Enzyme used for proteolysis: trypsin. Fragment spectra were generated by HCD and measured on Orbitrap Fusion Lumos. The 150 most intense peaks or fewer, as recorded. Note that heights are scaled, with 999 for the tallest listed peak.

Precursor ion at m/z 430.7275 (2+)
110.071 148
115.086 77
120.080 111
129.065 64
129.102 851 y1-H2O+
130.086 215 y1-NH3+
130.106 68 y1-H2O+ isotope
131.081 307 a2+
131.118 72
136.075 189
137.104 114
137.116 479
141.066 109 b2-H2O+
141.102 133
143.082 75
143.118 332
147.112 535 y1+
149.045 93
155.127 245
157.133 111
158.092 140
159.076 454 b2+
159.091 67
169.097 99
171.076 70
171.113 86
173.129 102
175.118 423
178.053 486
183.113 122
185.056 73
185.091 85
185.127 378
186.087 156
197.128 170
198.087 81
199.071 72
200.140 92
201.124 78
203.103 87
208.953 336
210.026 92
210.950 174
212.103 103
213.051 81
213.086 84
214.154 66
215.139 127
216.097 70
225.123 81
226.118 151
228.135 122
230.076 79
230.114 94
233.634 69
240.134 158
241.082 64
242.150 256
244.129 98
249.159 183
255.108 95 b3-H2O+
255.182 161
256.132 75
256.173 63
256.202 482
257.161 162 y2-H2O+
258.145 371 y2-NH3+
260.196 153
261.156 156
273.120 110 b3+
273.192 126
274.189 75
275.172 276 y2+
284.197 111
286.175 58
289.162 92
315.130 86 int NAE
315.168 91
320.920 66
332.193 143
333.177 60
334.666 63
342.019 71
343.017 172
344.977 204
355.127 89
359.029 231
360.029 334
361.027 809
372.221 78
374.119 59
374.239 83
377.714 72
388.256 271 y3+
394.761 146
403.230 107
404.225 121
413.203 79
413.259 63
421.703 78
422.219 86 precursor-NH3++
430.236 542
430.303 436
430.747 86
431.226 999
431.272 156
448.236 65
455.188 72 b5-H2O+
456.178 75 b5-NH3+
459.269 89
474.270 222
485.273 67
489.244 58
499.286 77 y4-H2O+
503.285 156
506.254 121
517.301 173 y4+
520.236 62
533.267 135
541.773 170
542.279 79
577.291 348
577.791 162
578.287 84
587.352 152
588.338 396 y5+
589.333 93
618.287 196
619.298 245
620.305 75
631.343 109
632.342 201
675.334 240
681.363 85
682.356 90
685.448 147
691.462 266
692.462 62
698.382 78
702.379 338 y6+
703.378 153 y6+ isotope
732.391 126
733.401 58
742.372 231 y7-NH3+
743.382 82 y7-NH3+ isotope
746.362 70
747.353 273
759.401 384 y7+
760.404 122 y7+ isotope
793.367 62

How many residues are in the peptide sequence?
A total of 8 residues.

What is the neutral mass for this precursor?
Neutral mass = 2 × (m/z − 1.00728) = 859.440 Da.

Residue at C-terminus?
K = lysine.

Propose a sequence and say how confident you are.
1. TGNAEIQK (prob. 99%)

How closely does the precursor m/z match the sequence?
+0.6 ppm, based on a calculated m/z of 430.7272.

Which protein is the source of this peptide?
Plakophilin-1 (PKP1, Q13835), residues 341 to 348.

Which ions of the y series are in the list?
y1, y2, y3, y4, y5, y6 and y7.

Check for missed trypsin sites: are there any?
No missed sites.